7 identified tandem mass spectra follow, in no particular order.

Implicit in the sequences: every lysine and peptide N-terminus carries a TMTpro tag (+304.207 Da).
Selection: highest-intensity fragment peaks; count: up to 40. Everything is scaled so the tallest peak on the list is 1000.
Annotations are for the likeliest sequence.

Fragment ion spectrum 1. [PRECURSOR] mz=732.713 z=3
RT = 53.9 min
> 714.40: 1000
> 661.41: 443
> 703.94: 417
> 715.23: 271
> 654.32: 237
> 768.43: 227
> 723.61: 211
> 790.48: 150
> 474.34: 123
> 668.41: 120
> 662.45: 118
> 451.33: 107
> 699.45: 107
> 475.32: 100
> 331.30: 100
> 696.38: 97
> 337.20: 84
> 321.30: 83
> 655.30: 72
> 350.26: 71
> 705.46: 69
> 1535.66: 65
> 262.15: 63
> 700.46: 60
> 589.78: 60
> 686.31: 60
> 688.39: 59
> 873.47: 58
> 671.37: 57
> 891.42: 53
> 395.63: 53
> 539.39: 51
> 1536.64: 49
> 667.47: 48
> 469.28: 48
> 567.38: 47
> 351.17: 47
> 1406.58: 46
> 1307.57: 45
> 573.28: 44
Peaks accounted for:
y3: 661.41
b9^2: 703.94
b8^2: 654.32
b10^2: 768.43
y4: 790.48
y3 isotope: 662.45
y1: 451.33
y3^2: 331.30
b10: 1535.66
b7^2: 589.78
b12^2: 873.47
y4^2: 395.63
b10 isotope: 1536.64
b9: 1406.58
b8: 1307.57
Interpretation: DQDEEEQEVEPIK (0.90)
Mods: only the fixed ones
Formula: C81[13C]14H152N18[15N]4O36
Bond coverage: 5 of 12
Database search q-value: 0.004

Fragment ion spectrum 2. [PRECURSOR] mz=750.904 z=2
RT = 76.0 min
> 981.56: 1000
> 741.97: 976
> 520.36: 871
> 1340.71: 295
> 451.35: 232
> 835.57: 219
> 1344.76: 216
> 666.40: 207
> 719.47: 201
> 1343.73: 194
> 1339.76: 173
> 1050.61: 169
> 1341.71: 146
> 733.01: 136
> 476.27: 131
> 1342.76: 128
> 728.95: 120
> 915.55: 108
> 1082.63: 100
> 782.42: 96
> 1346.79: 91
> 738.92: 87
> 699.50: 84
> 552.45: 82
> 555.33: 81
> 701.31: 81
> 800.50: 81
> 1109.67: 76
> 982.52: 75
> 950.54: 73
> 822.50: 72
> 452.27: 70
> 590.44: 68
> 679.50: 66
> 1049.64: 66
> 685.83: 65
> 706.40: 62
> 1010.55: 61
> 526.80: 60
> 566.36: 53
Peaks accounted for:
b6: 981.56
parent-H2O^2: 741.97
y4: 520.36
b4: 719.47
b7: 1082.63
y6: 782.42
y9^2: 555.33
b4-H2O: 701.31
y9: 1109.67
b6 isotope: 982.52
b3: 590.44
y8: 1010.55
Interpretation: SVVEFDTPFR (0.98)
Mods: only the fixed ones
Formula: C63[13C]7H106N14[15N]2O20
Bond coverage: 6 of 9
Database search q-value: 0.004

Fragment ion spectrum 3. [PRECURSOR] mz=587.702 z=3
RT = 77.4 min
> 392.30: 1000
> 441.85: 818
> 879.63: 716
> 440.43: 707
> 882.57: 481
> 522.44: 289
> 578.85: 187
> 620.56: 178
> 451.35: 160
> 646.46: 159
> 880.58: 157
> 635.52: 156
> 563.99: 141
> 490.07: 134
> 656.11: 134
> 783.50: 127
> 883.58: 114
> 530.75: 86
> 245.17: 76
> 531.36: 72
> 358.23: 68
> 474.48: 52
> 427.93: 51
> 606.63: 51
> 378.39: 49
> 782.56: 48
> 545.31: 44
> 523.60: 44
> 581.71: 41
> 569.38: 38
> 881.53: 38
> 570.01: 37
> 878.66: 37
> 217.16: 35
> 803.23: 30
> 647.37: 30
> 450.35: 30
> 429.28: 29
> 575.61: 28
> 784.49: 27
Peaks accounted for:
b4^2: 392.30
b5^2: 441.85
y5: 879.63
y5^2: 440.43
b5: 882.57
y2: 522.44
b8^2: 620.56
y1: 451.35
b3: 646.46
y5 isotope: 880.58
y3: 635.52
b7^2: 563.99
y6^2: 490.07
b9^2: 656.11
b4: 783.50
b5 isotope: 883.58
y4: 782.56
y2 isotope: 523.60
b3 isotope: 647.37
b4 isotope: 784.49
Interpretation: EVIHVPFIAK (0.99)
Mods: only the fixed ones
Formula: C72[13C]14H139N15[15N]4O19
Bond coverage: 7 of 9
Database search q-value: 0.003

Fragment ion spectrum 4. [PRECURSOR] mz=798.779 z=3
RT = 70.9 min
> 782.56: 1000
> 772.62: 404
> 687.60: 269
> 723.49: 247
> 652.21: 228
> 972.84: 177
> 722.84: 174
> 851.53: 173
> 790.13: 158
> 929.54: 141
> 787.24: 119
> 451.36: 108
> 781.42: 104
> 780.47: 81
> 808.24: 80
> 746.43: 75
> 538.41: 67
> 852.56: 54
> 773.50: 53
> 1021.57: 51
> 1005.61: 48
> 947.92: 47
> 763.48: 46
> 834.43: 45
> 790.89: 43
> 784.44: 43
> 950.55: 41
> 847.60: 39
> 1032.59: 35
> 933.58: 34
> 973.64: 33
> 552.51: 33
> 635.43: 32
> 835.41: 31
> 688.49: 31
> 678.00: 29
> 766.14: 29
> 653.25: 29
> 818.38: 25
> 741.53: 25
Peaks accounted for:
b13^2: 772.62
b11^2: 687.60
b10^2: 652.21
b17^2 or y17-H2O^2: 972.84
y5: 851.53
y1: 451.36
y4: 780.47
b14^2: 808.24
y2: 538.41
y5 isotope: 852.56
y7: 1021.57
y6: 950.55
b7: 1032.59
y3-NH3: 635.43
Interpretation: QAVDNTVAQAAAVAQNSK (0.99)
Mods: only the fixed ones
Formula: C89[13C]14H174N26[15N]4O34
Bond coverage: 8 of 17
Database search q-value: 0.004

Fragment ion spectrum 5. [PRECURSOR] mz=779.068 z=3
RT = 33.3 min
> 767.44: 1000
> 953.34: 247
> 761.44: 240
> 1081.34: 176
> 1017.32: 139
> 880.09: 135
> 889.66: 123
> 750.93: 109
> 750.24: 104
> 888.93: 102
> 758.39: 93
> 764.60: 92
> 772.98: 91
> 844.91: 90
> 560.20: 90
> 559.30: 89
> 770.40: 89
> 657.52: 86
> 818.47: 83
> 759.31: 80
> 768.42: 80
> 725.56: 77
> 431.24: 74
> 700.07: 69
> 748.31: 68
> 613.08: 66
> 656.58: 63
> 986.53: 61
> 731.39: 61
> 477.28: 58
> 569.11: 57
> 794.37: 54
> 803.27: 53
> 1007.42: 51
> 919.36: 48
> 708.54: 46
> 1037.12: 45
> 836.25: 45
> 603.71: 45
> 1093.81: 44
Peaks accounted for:
b17^2 or b7: 953.34
b19^2: 1081.34
b18^2: 1017.32
b16-H2O^2: 880.09
b16^2: 888.93
b15-NH3^2 or b15-H2O^2: 844.91
y4: 559.30
y7: 818.47
y3: 431.24
y6: 731.39
b7^2: 477.28
y8: 919.36
Interpretation: HNAAIAATTSSSTSTAQQQR (0.90)
Mods: only the fixed ones
Formula: C88[13C]7H160N30[15N]2O36
Bond coverage: 8 of 19
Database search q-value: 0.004

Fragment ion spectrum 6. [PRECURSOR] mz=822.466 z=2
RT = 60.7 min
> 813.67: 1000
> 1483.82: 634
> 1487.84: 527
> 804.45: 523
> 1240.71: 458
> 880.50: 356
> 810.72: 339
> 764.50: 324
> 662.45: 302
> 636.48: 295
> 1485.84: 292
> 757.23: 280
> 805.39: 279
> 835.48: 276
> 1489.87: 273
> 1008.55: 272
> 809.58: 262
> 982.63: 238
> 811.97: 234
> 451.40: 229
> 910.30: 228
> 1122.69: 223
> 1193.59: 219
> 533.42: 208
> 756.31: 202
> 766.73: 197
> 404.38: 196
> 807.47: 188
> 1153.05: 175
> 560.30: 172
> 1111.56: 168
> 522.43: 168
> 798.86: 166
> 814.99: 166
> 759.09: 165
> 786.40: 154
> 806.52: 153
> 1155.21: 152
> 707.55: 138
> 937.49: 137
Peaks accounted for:
parent-H2O^2: 813.67
y9: 1240.71
b5: 880.50
y5: 764.50
b3: 662.45
y3: 636.48
y6: 835.48
b7: 1008.55
b4: 809.58
y7: 982.63
y1: 451.40
b8: 1122.69
b9: 1193.59
b2: 533.42
b1: 404.38
y8: 1111.56
y2: 522.43
y4: 707.55
b6: 937.49
Interpretation: VEEFAGANAK (0.99)
Mods: only the fixed ones
Formula: C61[13C]14H120N14[15N]4O22
Bond coverage: 9 of 9
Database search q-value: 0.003

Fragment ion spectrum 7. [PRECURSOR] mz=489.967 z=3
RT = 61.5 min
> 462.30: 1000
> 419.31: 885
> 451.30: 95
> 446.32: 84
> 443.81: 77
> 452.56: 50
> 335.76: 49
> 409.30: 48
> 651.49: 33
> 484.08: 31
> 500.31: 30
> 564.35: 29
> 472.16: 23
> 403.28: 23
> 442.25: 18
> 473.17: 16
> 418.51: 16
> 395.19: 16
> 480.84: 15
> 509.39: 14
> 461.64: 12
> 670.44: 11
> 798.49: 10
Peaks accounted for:
y1: 451.30
b5-H2O^2: 443.81
b3^2: 335.76
b4^2: 409.30
y3: 651.49
parent-H2O^3: 484.08
b6-H2O^2: 500.31
y2: 564.35
b1: 442.25
y4: 798.49
Interpretation: HIDFSLK (0.90)
Mods: only the fixed ones
Formula: C56[13C]14H112N12[15N]4O17
Bond coverage: 5 of 6
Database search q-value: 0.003

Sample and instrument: The sample originates from Drosophila melanogaster. Recorded for this sample: material: larval brain; extract: streptavidin pull-down of biotinylated proteins. Enzyme used for proteolysis: trypsin. Which instrument and fragmentation? Orbitrap Fusion Lumos and CID. Fragment tolerance: 0.5 m/z.